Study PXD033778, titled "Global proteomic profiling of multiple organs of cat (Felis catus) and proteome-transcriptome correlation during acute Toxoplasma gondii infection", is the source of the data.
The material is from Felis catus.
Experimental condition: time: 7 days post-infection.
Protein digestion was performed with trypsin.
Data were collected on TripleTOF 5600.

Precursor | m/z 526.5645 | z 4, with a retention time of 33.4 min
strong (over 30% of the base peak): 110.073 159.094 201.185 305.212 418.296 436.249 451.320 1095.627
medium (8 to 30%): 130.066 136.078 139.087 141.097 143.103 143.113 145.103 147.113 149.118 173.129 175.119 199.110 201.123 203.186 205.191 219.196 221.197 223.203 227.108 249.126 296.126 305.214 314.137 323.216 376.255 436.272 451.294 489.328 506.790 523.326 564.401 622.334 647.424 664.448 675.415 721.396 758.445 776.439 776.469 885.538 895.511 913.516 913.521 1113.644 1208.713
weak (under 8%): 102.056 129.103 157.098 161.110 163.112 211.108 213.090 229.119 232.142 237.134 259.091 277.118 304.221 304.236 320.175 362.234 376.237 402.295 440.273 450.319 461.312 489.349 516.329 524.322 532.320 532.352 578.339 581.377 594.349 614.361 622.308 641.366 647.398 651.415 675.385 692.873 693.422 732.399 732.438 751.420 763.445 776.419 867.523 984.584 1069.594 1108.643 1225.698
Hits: {"(itraq8)-IAWTHVTIPESLK(itraq8)": "99%"}
Calculated mass: 2102.2349 Da
Precursor error: -2.9 ppm
Intensity explained: 38%
Bond coverage: 9 of 12
Source protein: Toll interacting protein (TOLLIP, A0ABI7W756)
Location: 131-143
Taxon: Felis catus
Order not fixed by the main ion series: I8-S11
Fragment annotation:
m/z 451.320: y1 +K(itraq8)
m/z 564.401: y2 +L
m/z 418.296: b1 +(itraq8)-I
m/z 489.328: b2 +A
m/z 675.415: b3 +W
m/z 776.469: b4 +T
m/z 913.521: b5 +H
m/z 506.790: b6++ +V
m/z 1113.644: b7 +T
m/z 763.445: y4-NH3
m/z 758.445: b4-H2O
m/z 895.511: b5-H2O
m/z 1095.627: b7-H2O
m/z 1208.713: b8-H2O
m/z 647.424: a3
m/z 296.126: int(PES-H2O)
m/z 314.137: int(PES)
m/z 102.056: E immonium
m/z 110.073: H immonium
m/z 159.094: W immonium
m/z 305.214: whole tag